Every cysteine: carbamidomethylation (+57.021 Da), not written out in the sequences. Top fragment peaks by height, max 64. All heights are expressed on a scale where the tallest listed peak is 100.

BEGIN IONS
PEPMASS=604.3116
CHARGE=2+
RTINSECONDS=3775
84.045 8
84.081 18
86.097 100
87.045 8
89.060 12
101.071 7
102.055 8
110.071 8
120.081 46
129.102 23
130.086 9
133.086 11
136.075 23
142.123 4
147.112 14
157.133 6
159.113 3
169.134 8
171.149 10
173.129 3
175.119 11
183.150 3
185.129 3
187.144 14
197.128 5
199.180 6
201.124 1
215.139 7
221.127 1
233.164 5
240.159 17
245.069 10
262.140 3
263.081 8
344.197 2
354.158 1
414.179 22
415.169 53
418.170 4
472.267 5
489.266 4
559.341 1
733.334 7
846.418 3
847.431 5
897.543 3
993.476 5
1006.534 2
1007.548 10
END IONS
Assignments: 147.112 -> y1, 262.140 -> y2, 489.266 -> y5, 733.334 -> y7, 846.418 -> y8, 215.139 -> b2, 129.102 -> y1-H2O, 130.086 -> y1-NH3, 197.128 -> b2-H2O, 344.197 -> b3-H2O, 187.144 -> a2, 84.045 -> imm E-H2O, 84.081 -> imm K-NH3, 86.097 -> imm L/I, 102.055 -> imm E, 120.081 -> imm F
Match: LTFLEN[Deamidated]GGLDK (0.85)
Modifications: deamidation on N6
Theoretical neutral mass: 1206.6132 Da
Intensity explained: 49%
Bonds covered: 6 of 10
Observed mass: 1206.609 Da
Order not fixed by the main ion series: L1-T2, E5-N6, G7-L9

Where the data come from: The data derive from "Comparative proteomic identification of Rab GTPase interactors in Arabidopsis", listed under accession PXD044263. Source species: Arabidopsis thaliana. Sample details: strain: Col-0; material: roots; treatment: naphthyl acetic acid; dose: 5 µM; time: 3 days after treatment (17 days growth); medium: 0.3x Murashige and Skoog, 1% sucrose, liquid; extract: anti-GFP co-immunoprecipitation of crosslinked microsomes. Proteolysis was carried out with trypsin. Acquisition was done on Q Exactive.